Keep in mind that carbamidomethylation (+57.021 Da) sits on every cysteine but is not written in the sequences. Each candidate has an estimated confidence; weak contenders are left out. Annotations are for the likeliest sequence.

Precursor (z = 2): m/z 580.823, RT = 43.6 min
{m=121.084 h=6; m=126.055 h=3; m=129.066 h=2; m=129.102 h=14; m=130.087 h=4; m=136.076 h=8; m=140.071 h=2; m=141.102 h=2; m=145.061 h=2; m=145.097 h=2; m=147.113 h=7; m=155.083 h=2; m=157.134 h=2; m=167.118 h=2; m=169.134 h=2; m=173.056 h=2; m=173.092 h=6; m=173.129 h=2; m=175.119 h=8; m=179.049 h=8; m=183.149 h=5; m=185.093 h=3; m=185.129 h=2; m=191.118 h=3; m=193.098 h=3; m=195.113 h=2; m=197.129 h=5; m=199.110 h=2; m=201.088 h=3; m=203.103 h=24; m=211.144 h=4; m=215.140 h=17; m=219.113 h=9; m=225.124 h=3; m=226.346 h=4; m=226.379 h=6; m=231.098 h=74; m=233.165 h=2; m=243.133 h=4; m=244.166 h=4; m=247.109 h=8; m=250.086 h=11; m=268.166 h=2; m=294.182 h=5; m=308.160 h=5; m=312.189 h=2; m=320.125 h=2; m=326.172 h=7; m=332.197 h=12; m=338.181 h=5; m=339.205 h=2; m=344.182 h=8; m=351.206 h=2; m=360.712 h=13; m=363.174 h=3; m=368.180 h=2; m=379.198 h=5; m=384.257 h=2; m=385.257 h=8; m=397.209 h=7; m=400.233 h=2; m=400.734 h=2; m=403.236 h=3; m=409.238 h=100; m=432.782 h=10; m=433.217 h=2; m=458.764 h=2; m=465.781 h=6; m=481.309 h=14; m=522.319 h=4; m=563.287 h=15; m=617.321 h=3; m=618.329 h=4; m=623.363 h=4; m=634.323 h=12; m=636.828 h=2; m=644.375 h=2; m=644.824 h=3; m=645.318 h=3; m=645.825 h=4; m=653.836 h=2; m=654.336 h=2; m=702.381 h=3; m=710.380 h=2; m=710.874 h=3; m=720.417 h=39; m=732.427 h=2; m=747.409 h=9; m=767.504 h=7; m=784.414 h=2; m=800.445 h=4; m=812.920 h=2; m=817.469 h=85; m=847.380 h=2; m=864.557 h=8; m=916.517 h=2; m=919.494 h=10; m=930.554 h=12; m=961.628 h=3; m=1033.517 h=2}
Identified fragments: y1 +R = 175.12; y3 +PI = 385.26; y4 +H = 522.32; y5 +T = 623.36; y5++ = 312.19; y6 +P = 720.42; y6++ = 360.71; y7 +P = 817.47; y7++ = 409.24; y8 +L = 930.55; y8++ = 465.78; b2 +TE = 231.10; b3 +L = 344.18; y7-NH3 = 800.45; y7-H2O++ = 400.23; b3-H2O = 326.17; a2 = 203.10; internal PP-CO = 167.12; internal LP-CO = 183.15; internal PP = 195.11; internal PT = 199.11; internal LP = 211.14; internal EL-CO = 215.14; internal EL-H2O = 225.12; internal EL = 243.13; internal PPTH = 433.22; y7-H2O++ isotope = 400.73
Top candidate: TELPPTHPIR (confidence 99%)
Modifications: none
Formula: C52H85N15O15
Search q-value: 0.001
Protein's organism: Homo sapiens
Observed mass: 1159.631 Da
Cleavage: one end was not made by the enzyme

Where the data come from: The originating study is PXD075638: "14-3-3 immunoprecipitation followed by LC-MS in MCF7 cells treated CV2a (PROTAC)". Organism(s): Homo sapiens. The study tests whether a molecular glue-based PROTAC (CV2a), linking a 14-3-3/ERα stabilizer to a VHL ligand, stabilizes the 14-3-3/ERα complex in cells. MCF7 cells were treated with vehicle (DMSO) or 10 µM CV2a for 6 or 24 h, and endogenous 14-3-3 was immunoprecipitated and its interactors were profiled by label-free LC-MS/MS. Sample details: strain: MCF7; material: cells; extract: pan-14-3-3 immunoprecipitation. Digestion was done with trypsin. Note that the data were acquired on Orbitrap Exploris 480 with HCD fragmentation.